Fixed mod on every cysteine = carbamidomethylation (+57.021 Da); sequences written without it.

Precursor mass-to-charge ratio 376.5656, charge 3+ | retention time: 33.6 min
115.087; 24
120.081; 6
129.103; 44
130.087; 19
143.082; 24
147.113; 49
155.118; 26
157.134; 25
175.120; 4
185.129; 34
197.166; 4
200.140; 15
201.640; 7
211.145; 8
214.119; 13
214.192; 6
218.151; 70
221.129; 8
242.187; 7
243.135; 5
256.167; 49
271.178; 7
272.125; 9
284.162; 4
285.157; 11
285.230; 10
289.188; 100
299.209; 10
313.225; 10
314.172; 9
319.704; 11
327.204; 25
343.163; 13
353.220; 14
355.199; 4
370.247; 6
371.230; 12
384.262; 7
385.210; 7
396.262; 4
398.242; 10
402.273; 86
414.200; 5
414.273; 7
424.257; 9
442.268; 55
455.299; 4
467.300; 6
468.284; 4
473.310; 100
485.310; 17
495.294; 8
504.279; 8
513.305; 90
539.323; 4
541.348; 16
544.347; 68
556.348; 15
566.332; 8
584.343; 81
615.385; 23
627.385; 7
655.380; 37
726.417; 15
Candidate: KLEAAAAALAAK
Conf.: very strong, 99%
PTMs: none
Calculated monoisotopic mass: 1126.6710 Da
Error: +3.5 ppm
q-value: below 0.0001
Neutral mass: 1126.675 Da
Peaks accounted for: 115.087 [int AA-28]; 129.103 [y1-18]; 130.087 [y1-17]; 143.082 [int AA]; 147.113 [y1]; 157.134 [int AL-28]; 185.129 [int AL]; 200.140 [y2-18]; 201.640 [y4^2+]; 214.119 [int AAA]; 214.192 [a2]; 218.151 [y2]; 242.187 [b2]; 243.135 [int LE]; 256.167 [int AAL]; 271.178 [y3-18]; 272.125 [int EAA]; 284.162 [b6-17^2+]; 285.157 [int AAAA]; 289.188 [y3]; 314.172 [int LEA]; 327.204 [int AAAL]; 343.163 [int EAAA]; 353.220 [b3-18]; 355.199 [b8-17^2+]; 371.230 [b3]; 384.262 [y4-18]; 385.210 [int LEAA]; 402.273 [y4]; 414.273 [a4]; 424.257 [b4-18]; 442.268 [b4]; 473.310 [y5]; 485.310 [a5]; 495.294 [b5-18]; 513.305 [b5]; 544.347 [y6]; 556.348 [a6]; 566.332 [b6-18]; 584.343 [b6]; 615.385 [y7]; 627.385 [a7]; 655.380 [b7]; 726.417 [b8]

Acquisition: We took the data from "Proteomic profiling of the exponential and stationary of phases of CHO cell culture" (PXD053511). The origin of the sample is Cricetulus griseus. Experimental condition: strain: CHO-K1GS (non-antibody producing); material: cell pellet; medium: CD FortiCHO with 4 mM L-glutamine; treatment: cycloheximide before harvest; dose: 100 µg/ml for 5 min; time: 96 h (exponential phase). The digestion used trypsin. The peptide ions were fragmented by HCD; the mass spectrometer was Orbitrap Eclipse.